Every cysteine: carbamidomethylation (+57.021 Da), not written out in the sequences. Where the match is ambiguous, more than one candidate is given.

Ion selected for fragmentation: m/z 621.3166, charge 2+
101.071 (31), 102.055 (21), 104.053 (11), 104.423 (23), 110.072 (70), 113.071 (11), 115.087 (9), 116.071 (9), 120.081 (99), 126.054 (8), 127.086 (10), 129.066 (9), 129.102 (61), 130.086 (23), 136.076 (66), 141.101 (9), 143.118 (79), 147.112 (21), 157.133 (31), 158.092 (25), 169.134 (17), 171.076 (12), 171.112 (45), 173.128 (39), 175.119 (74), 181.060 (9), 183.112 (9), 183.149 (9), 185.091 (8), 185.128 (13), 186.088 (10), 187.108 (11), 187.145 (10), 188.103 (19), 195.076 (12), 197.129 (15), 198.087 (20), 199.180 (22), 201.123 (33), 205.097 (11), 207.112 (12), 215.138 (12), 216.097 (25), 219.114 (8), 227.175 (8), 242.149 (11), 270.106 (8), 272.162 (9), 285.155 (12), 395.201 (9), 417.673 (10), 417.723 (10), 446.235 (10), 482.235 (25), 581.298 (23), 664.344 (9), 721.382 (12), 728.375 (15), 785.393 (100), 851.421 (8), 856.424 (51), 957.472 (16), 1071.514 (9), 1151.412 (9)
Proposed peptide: GLNTAGFVSGYR [confident, 99%]
Chemical formula: C55H84N16O17
Theoretical neutral mass: 1240.6200 Da
Precursor error: -1.1 ppm
Intensity explained: 54%
Cleavages seen: 9 of 11
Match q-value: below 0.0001
Fragment matches: 175.119 y1+, 395.201 y3+, 482.235 y4+, 581.298 y5+, 728.375 y6+, 785.393 y7+, 856.424 y8+, 957.472 y9+, 1071.514 y10+, 171.112 b2+, 285.155 b3+, 158.092 y1-NH3+, 143.118 a2+, 101.071 internal AG-CO, 129.066 internal AG, 187.108 internal VS, 188.103 internal NT-CO, 198.087 internal NT-H2O, 205.097 internal GF, 216.097 internal NT, 120.081 F immonium, 136.076 Y immonium

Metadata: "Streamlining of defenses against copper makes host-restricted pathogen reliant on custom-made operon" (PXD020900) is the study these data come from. Derived from Bordetella bronchiseptica. The sample: material: cells; medium: Stainer-Scholte medium. Digested with trypsin. Measured on Q Exactive.